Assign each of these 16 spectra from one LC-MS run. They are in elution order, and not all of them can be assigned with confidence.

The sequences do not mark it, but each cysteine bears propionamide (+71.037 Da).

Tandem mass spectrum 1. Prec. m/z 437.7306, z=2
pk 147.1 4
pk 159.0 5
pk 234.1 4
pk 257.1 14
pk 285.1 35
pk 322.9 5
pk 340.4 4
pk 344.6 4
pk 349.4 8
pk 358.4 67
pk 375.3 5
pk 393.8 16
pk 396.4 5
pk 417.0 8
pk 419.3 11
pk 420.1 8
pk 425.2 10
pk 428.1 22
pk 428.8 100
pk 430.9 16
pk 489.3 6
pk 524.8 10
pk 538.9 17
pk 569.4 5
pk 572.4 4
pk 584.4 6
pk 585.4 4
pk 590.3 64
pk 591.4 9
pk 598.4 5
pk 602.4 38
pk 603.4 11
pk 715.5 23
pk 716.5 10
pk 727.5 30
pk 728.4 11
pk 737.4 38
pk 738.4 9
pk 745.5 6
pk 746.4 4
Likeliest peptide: HFTNLSR
Match probability: 85%
Calculated monoisotopic mass: 873.4457 Da
Precursor mass error: +1.1 ppm
Fragment ions: y3+ 375.3; y4+ 489.3; y5+ 590.3; y6+ 737.4; b2+ 285.1; y5-H2O+ 572.4; a2+ 257.1; a3+ 358.4; precursor-H2O++ 428.8; y5+ isotope 591.4; y6+ isotope 738.4

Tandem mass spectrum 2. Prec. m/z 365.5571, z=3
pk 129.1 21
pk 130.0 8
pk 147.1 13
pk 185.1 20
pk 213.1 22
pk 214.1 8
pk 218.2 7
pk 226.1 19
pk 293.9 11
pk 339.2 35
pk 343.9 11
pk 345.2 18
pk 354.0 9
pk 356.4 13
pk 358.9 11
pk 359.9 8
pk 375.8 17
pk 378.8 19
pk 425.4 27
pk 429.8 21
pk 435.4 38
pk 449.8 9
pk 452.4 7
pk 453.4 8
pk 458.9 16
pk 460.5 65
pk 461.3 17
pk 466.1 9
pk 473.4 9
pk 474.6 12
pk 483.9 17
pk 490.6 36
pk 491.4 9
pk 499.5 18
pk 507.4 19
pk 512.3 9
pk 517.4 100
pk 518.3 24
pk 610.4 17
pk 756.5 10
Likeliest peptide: unassigned

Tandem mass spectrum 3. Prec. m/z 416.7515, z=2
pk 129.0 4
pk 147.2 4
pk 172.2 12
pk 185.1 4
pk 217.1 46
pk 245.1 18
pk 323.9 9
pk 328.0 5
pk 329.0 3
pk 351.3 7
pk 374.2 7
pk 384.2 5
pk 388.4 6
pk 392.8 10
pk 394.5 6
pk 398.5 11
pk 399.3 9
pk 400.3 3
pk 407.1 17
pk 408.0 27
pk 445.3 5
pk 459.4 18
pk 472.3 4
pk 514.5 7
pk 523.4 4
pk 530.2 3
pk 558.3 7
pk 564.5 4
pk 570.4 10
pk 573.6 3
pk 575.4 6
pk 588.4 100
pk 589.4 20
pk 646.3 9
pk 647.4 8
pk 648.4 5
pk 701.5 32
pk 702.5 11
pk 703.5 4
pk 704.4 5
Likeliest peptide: MLEALKK
Match probability: 95%
Calculated monoisotopic mass: 831.4888 Da
Precursor mass error: -0.4 ppm
Fragment ions: y1+ 147.2; y3+ 388.4; y4+ 459.4; y5+ 588.4; y6+ 701.5; y6++ 351.3; b2+ 245.1; b3+ 374.2; b4+ 445.3; b5+ 558.3; y1-H2O+ 129.0; y5-H2O+ 570.4; a2+ 217.1; precursor-H2O++ 408.0; y5+ isotope 589.4; y6+ isotope 702.5

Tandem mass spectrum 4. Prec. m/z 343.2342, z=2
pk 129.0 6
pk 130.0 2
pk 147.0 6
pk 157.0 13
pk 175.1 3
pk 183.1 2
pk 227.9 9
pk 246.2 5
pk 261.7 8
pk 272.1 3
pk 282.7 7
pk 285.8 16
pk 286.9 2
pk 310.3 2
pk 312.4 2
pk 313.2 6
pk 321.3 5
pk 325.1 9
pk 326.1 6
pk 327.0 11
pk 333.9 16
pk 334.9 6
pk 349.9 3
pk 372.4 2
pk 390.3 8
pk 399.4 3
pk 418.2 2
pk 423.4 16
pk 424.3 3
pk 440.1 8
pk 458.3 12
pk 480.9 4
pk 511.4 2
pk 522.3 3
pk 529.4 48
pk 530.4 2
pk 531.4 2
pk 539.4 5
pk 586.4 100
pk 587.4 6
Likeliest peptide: VGALVVK
Match probability: 90%
Calculated monoisotopic mass: 684.4534 Da
Precursor mass error: +0.6 ppm
Fragment ions: y1+ 147.0; y2+ 246.2; y4+ 458.3; y5+ 529.4; y6+ 586.4; b2+ 157.0; b5+ 440.1; b6+ 539.4; a4+ 313.2; y5+ isotope 530.4; y6+ isotope 587.4

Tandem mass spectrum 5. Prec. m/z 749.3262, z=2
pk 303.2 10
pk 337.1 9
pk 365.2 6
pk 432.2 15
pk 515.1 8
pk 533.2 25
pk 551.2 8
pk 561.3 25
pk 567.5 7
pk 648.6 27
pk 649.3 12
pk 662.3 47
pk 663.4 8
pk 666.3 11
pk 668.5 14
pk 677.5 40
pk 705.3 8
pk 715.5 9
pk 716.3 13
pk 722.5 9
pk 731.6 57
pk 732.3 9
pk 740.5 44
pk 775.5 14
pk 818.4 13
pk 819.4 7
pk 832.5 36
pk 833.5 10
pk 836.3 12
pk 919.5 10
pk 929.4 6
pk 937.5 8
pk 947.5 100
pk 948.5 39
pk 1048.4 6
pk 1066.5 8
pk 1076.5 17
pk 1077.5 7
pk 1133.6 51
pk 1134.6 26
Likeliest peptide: unassigned

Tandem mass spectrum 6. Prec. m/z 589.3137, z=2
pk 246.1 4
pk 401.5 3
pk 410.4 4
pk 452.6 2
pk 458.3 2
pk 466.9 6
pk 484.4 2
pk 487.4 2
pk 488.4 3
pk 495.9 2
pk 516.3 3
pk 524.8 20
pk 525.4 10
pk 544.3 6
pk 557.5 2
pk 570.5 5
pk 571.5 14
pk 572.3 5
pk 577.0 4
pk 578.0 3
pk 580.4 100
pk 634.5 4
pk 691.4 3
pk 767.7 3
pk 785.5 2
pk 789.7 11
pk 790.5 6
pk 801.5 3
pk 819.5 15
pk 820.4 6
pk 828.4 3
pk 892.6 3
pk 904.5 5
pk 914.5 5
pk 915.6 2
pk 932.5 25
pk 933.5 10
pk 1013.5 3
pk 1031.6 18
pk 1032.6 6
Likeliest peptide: EREEFQIVK
Match probability: 95%
Calculated monoisotopic mass: 1176.6139 Da
Precursor mass error: -0.9 ppm
Fragment ions: y2+ 246.1; y4+ 487.4; y5+ 634.5; y7+ 892.6; y8++ 524.8; b4+ 544.3; b5+ 691.4; b6+ 819.5; b7+ 932.5; b8+ 1031.6; b6-H2O+ 801.5; b7-H2O+ 914.5; b8-H2O+ 1013.5; a7+ 904.5; precursor-H2O++ 580.4; b6+ isotope 820.4; b7+ isotope 933.5; b8+ isotope 1032.6

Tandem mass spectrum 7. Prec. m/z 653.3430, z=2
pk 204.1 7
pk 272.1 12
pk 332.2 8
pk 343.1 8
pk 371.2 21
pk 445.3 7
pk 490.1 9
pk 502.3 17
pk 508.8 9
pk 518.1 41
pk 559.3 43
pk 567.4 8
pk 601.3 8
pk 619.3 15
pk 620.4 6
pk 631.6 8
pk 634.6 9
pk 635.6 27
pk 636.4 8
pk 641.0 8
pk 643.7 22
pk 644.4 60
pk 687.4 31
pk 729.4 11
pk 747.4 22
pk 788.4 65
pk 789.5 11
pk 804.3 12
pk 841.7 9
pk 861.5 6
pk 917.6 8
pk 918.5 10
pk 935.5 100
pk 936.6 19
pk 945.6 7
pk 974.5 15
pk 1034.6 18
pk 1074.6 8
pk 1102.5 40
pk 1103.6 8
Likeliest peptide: no confident match

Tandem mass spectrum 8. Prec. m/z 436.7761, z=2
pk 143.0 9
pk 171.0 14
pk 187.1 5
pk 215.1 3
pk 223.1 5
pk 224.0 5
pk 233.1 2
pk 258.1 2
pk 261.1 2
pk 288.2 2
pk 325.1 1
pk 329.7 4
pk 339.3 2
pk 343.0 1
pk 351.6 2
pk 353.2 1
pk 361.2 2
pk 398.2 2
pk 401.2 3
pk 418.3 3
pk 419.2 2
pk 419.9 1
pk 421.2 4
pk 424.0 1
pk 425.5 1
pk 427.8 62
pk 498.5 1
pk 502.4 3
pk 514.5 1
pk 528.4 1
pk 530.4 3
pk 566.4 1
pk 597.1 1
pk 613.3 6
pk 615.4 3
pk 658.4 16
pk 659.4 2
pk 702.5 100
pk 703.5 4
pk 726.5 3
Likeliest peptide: AVSIEIIK
Match probability: 90%
Calculated monoisotopic mass: 871.5379 Da
Precursor mass error: -0.3 ppm
Fragment ions: y4+ 502.4; y5+ 615.4; y6+ 702.5; y7++ 401.2; b2+ 171.0; b6+ 613.3; b7+ 726.5; a2+ 143.0; precursor-H2O++ 427.8; y6+ isotope 703.5

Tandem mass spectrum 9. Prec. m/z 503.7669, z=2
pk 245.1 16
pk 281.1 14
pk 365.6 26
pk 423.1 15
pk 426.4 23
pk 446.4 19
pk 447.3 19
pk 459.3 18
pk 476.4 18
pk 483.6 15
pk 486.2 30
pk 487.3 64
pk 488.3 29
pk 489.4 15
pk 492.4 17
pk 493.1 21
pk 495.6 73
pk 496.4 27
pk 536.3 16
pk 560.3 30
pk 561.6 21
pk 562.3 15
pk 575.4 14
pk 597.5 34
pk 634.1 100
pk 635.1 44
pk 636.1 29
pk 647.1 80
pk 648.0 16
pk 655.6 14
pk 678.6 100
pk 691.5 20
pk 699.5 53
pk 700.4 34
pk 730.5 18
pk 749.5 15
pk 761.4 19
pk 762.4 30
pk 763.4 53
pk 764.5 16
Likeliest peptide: none found

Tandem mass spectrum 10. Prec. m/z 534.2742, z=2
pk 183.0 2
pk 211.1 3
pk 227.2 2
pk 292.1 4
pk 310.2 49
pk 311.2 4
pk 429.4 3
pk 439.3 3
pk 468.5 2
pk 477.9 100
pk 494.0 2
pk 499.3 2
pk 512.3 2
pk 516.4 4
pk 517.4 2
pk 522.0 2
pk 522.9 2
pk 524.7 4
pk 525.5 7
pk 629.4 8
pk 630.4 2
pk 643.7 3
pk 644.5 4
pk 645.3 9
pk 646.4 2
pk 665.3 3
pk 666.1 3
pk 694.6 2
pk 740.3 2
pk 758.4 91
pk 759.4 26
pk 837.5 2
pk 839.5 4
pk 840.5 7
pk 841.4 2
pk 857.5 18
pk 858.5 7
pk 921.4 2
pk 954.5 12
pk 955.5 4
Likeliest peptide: no peptide assigned

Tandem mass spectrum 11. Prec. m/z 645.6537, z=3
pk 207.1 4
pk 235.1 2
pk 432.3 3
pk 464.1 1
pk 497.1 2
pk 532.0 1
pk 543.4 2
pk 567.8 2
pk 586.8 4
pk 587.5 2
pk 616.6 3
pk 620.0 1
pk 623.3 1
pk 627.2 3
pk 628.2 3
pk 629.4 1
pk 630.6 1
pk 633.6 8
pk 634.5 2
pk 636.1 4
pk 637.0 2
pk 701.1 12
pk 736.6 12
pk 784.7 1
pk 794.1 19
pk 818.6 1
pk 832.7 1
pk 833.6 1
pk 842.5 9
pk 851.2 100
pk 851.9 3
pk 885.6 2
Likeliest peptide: none found

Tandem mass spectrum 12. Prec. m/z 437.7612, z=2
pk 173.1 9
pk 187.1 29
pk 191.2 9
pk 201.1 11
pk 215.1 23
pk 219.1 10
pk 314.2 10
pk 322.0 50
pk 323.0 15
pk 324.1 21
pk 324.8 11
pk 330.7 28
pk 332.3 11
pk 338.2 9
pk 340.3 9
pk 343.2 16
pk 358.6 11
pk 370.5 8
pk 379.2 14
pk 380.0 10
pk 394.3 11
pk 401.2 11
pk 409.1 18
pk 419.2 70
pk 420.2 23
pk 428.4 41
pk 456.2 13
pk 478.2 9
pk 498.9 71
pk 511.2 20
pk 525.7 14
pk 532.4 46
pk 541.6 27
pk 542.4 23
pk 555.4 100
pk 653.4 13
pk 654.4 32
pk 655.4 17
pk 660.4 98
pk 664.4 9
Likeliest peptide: ITQLPFR
Match probability: 70%
Fragment ions: y2+ 322.0; y3+ 419.2; y4+ 532.4; y5+ 660.4; y5++ 330.7; b2+ 215.1; b3+ 343.2; b4+ 456.2; y3-H2O+ 401.2; a2+ 187.1; precursor-H2O++ 428.4; y3+ isotope 420.2

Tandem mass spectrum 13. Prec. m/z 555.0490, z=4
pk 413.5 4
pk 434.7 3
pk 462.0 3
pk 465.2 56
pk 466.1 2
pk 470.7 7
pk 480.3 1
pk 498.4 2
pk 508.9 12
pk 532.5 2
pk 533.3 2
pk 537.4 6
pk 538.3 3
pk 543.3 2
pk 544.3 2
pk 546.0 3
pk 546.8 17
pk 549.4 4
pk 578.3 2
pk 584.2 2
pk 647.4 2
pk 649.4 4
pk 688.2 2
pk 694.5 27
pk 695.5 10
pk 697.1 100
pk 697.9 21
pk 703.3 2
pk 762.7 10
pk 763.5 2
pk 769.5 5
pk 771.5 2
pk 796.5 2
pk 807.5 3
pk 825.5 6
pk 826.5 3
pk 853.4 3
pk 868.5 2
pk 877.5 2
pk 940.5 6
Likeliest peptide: TPLSVPVMPEFHPVQTPAAAK
Match probability: 60%
Fragment ions: y13++ 697.1; y13+++ 465.2; y14++ 762.7; y14+++ 508.9; b5+ 498.4; b7+ 694.5; b8+ 825.5; b8-H2O+ 807.5; b7+ isotope 695.5; b8+ isotope 826.5

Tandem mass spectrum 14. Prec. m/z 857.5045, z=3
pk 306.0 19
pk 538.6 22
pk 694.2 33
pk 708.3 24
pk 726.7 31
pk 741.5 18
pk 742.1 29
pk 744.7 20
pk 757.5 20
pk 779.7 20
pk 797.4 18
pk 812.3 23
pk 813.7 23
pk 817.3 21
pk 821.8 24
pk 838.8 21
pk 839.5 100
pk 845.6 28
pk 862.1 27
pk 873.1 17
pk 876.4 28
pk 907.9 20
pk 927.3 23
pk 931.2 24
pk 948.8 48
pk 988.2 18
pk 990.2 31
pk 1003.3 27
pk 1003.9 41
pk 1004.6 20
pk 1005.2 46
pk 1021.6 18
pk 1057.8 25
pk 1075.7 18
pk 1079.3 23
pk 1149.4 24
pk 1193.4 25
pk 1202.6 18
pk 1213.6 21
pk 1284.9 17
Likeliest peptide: no peptide assigned

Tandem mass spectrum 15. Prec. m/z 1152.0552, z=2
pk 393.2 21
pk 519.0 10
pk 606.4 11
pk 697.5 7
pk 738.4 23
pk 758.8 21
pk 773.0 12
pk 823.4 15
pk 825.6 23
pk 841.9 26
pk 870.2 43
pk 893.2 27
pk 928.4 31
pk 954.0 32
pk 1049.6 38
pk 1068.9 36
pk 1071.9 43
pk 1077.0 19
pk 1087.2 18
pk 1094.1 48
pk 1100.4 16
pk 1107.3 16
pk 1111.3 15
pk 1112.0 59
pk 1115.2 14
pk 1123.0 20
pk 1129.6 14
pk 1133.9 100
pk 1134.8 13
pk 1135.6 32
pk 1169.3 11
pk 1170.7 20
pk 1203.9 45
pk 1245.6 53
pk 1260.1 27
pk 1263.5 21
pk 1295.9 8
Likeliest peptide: not identified

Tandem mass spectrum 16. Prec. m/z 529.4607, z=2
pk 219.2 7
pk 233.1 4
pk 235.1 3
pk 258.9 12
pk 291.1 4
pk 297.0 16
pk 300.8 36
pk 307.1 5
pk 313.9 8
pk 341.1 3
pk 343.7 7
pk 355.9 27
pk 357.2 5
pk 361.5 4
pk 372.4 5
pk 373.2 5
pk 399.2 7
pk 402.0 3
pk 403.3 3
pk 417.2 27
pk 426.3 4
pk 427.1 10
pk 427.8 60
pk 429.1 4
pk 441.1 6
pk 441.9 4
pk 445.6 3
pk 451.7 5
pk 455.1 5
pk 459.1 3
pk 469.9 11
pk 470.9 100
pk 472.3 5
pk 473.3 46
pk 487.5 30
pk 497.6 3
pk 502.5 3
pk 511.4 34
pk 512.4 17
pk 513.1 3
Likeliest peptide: unidentified

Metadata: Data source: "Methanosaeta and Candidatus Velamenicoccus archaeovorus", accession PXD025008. Recorded for this sample: run type: fraction series; organism: Methanosaeta and Candidatus Velamenicoccus archaeovorus (enrichment culture); material: cells; medium: methanogenic medium with limonene as carbon source; extract: 10 000 S pellet (10kS cells); fraction: gel slice 10. The protease used was trypsin. Acquisition: CID on LTQ Orbitrap Velos. MS2 resolution: low (0.5 m/z tolerance).